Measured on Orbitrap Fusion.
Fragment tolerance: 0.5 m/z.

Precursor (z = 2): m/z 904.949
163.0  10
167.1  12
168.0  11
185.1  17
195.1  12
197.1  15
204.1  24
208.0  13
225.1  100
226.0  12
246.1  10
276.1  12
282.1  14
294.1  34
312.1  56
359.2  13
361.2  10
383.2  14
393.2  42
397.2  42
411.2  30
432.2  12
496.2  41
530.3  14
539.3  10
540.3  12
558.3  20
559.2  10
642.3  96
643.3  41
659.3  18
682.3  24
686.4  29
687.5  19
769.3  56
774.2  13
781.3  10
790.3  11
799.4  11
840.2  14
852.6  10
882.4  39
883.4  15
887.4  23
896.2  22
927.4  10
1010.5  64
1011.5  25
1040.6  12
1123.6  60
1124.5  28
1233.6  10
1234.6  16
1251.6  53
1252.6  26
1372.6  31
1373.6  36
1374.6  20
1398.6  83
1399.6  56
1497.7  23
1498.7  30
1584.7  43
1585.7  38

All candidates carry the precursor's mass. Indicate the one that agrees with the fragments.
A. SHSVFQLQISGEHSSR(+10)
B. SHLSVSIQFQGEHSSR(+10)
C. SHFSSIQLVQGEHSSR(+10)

Select A (SHSVFQLQISGEHSSR(+10)).

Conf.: 99%
Assignments:
m/z 167.1: y1-H2O
m/z 185.1: y1
m/z 197.1: a2
m/z 208.0: b2-NH3
m/z 225.1: b2
m/z 294.1: b3-H2O
m/z 312.1: b3
m/z 359.2: y3
m/z 383.2: a4
m/z 393.2: b4-H2O
m/z 411.2: b4
m/z 496.2: y4
m/z 530.3: a5
m/z 540.3: b5-H2O
m/z 558.3: b5
m/z 682.3: y6
m/z 686.4: b6
m/z 769.3: y7
m/z 781.3: b7-H2O
m/z 799.4: b7
m/z 852.6: y15-H2O^2
m/z 882.4: y8
m/z 883.4: y8+i
m/z 896.2: precursor-H2O^2
m/z 927.4: b8
m/z 1010.5: y9
m/z 1011.5: y9+i
m/z 1040.6: b9
m/z 1123.6: y10
m/z 1124.5: y10+i
m/z 1233.6: y11-H2O
m/z 1234.6: y11-NH3
m/z 1251.6: y11
m/z 1252.6: y11+i
m/z 1398.6: y12
m/z 1399.6: y12+i
m/z 1497.7: y13
m/z 1584.7: y14
m/z 1585.7: y14+i